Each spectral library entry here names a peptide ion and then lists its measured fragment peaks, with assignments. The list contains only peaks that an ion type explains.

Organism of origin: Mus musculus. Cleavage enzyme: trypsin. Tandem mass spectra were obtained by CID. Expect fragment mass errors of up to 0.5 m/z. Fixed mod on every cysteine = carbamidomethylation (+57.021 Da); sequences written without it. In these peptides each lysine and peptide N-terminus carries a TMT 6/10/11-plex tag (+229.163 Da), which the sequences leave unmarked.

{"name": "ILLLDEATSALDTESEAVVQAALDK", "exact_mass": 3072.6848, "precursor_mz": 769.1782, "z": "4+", "mz_values": [376.3, 473.2, 491.4, 492.4, 604.5, 605.4, 675.5, 676.5, 680.6, 682.6, 745.1, 746.5, 793.6, 795.4, 849.2, 852.9, 858.2, 874.7, 909.8, 945.1, 957.2, 973.7, 988.8, 997.7, 1001.8, 1039.2, 1042.4, 1051.3, 1091.8, 1098.8, 1100.9, 1200.5, 1236.0], "intensity_values": [40, 6, 100, 11, 63, 11, 29, 8, 10, 7, 11, 15, 20, 18, 38, 15, 8, 9, 58, 17, 8, 7, 10, 8, 20, 11, 13, 22, 6, 6, 20, 7, 19], "label": ["y1", "y2-H2O", "y2", "y2 13C", "y3", "y3 13C", "y4", "y4 13C", "y11++", "b4", "y12++", "y5", "b13++", "y13++", "b14-H2O++", "y14++", "b14++", "y6", "y15++", "y16++", "b16-H2O++", "y7", "y17++", "b7", "b17++", "y18++", "b18-H2O++", "b18++", "b19-H2O++", "b8", "b19++", "b21++", "b22++"]}
Probability: 99%